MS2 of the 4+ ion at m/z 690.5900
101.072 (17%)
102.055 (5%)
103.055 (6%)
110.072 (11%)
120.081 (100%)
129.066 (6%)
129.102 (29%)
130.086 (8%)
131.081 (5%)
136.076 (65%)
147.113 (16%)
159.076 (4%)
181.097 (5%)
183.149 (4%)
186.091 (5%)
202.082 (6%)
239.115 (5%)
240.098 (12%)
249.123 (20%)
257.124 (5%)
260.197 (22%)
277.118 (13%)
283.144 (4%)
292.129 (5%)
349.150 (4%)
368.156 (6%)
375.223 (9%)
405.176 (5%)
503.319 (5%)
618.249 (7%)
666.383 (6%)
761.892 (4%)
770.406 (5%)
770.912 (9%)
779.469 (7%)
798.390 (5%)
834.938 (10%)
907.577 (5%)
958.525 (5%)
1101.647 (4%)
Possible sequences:
1) FEQSASNFYQQQAEGHKLYKDLK - 90%
Formula: C124H183N33O39; Intensity explained: 82%; Backbone bonds with an ion: 9 of 22; From protein: Bridging integrator 2 (BIN2, Q9UBW5); Organism: Homo sapiens; Residues the ladder does not order: F1-E2, S4-E14, G15-K17
Labelled peaks: Q immonium (101.072); E immonium (102.055); H immonium (110.072); F immonium (120.081); y1-H2O (129.102); y1-NH3 (130.086); int SA-CO (131.081); Y immonium (136.076); y1 (147.113); int SA (159.076); int SN (202.082); a2 (249.123); int QQ (257.124); y2 (260.197); b2 (277.118); int YQ (292.129); int SNF (349.150); y3 (375.223); b3 (405.176); y4 (503.319); y5 (666.383); y13-NH3 2+ (770.912); y6 (779.469); y14-NH3 2+ (834.938); y9 (1101.647)

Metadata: Sample from Homo sapiens. Experimental condition: material: peripheral blood mononuclear cells; treatment: untreated control; extract: cytoplasmic proteins; method: LC-MS/MS, Q Exactive. Cleaved with trypsin. Fragmentation used: HCD.